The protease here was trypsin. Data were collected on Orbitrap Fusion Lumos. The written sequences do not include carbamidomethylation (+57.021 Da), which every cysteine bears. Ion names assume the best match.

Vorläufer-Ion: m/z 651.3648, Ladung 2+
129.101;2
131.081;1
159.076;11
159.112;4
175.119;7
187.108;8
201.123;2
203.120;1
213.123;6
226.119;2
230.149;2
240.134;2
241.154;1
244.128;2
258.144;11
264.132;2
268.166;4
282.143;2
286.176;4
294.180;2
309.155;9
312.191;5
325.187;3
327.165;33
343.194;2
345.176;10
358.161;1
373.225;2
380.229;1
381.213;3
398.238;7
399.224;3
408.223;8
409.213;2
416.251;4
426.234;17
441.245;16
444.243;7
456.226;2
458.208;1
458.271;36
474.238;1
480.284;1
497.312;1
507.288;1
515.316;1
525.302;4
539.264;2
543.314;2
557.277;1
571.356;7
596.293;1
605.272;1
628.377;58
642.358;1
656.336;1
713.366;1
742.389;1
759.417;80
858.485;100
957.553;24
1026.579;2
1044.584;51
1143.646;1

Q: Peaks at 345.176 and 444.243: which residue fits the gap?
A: A gap of 99.067 fits valine (V), residue mass 99.068.

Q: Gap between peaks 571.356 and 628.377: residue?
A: That is a gap of 57.021, so it matches glycine (G) (residue mass 57.021).

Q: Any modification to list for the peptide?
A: No.

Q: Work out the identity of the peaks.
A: 175.119: y1, 458.271: y4, 571.356: y5, 628.377: y6, 759.417: y7, 858.485: y8, 957.553: y9, 1044.584: y10, 1143.646: y11, 159.076: b2, 258.144: b3, 345.176: b4, 444.243: b5, 543.314: b6, 441.245: y4-NH3, 742.389: y7-NH3, 1026.579: y10-H2O, 240.134: b3-H2O, 327.165: b4-H2O, 426.234: b5-H2O, 525.302: b6-H2O, 656.336: b7-H2O, 713.366: b8-H2O, 131.081: a2, 230.149: a3, 416.251: a5, 515.316: a6, 642.358: precursor-H2O(2+), 159.112: internal VS-CO, 187.108: internal VS, 226.119: internal GVS-H2O, 244.128: internal GVS, 268.166: internal GIP, 286.176: internal VSV, 343.194: internal GVSV

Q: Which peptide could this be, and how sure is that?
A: TGVSVVMGIPSVR (very strong)

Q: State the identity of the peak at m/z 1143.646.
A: m/z 1143.646 is due to y11, that is, the last 11 residues (VSVVMGIPSVR), charge 1+.

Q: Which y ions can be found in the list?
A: y1, y4, y5, y6, y7, y8, y9, y10 and y11.

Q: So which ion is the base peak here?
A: The ion at m/z 858.485 is y8, corresponding to the last 8 residues (VMGIPSVR), charge 1+.

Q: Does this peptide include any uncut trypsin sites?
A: Count: 0.